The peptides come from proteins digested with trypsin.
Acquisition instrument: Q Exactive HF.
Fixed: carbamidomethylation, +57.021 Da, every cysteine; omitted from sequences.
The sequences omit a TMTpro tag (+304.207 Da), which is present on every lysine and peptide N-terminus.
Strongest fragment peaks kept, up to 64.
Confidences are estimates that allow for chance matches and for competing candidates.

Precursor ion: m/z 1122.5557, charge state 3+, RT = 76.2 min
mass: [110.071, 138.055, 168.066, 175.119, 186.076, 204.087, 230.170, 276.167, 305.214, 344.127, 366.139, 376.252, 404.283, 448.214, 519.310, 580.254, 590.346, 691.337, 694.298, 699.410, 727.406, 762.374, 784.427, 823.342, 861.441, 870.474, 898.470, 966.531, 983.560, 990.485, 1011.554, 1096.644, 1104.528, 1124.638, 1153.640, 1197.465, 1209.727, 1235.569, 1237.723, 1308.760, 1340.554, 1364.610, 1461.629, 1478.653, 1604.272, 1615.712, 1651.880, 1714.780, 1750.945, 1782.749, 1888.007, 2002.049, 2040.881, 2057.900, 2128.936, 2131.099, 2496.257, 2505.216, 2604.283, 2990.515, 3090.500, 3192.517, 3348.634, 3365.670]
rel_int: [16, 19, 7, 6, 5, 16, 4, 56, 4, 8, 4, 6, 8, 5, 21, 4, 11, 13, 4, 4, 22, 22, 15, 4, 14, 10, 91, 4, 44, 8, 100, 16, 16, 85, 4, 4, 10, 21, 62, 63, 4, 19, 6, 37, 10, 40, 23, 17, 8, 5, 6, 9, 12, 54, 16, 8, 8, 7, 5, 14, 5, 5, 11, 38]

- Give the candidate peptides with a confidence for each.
  VDAHGNILLAPMDVHNEMNEVAGSVGDTR
How sure: 0.99
Runners-up: none close

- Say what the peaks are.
  175.119	y1
276.167	y2
448.214	y4
691.337	y7
762.374	y8
861.441	y9
990.485	y10
1104.528	y11
1235.569	y12
1364.610	y13
1478.653	y14
1615.712	y15
1714.780	y16
2057.900	y19
2128.936	y20
404.283	b1
519.310	b2
590.346	b3
727.406	b4
784.427	b5
898.470	b6
1011.554	b7
1124.638	b8
1237.723	b9
1308.760	b10
1651.880	b13
1750.945	b14
1888.007	b15
2002.049	b16
2131.099	b17
2505.216	b20
2604.283	b21
3090.500	b27
1461.629	y14-NH3
2040.881	y19-NH3
699.410	a4
870.474	a6
983.560	a7
1096.644	a8
1209.727	a9
3365.670	parent
344.127	int PMD
580.254	int PMDVH
694.298	int PMDVHN
110.071	immonium H
305.214	whole tag

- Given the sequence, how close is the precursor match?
  The calculated m/z equals 1122.5561; accordingly, the error equals -0.4 ppm.